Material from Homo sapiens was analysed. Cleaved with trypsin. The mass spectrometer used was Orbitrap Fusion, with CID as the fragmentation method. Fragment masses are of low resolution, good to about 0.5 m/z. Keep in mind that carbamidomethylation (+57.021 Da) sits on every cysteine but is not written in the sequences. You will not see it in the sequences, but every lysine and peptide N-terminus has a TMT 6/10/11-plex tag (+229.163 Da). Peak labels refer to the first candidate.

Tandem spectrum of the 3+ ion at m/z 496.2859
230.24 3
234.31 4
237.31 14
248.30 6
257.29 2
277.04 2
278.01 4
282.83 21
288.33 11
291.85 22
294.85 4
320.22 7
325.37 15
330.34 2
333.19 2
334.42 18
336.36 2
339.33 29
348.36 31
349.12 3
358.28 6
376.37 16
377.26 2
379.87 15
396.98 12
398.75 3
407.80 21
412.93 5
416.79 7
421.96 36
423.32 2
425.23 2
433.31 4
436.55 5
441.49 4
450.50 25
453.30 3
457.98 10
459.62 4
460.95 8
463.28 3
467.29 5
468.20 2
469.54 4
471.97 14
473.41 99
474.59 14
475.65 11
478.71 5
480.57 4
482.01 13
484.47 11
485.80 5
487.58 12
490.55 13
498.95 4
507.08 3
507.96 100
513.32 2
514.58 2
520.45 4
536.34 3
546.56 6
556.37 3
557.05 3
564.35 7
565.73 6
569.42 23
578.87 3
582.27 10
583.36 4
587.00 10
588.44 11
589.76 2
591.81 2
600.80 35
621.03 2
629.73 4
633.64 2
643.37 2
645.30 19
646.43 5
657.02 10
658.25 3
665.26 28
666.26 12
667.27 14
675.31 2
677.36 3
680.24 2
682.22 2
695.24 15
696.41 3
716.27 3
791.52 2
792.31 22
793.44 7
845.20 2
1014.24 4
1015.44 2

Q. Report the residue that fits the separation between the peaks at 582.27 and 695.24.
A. The step is 112.97; leucine or isoleucine (L/I) has residue mass 113.08 and matches it.

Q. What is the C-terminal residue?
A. It is lysine (K).

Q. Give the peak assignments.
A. [(376.37, "y1 +K"), (473.41, "y2 +P"), (237.31, "y2(2+)"), (588.44, "y3 +D"), (645.30, "y4 +G"), (792.31, "y5 +F"), (396.98, "y5(2+)"), (453.30, "y6(2+) +I"), (582.27, "b3 +QHS"), (291.85, "b3(2+)"), (695.24, "b4 +I"), (348.36, "b4(2+)"), (421.96, "b5(2+) +F"), (450.50, "b6(2+) +G"), (507.96, "b7(2+) +D"), (339.33, "b4-18(2+)"), (467.29, "a2"), (490.55, "p-18(3+)"), (377.26, "y1+i"), (474.59, "y2+i"), (583.36, "b3+i"), (646.43, "y4+i"), (696.41, "b4+i"), (793.44, "y5+i")]

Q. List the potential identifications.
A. QHSIFGDPK - high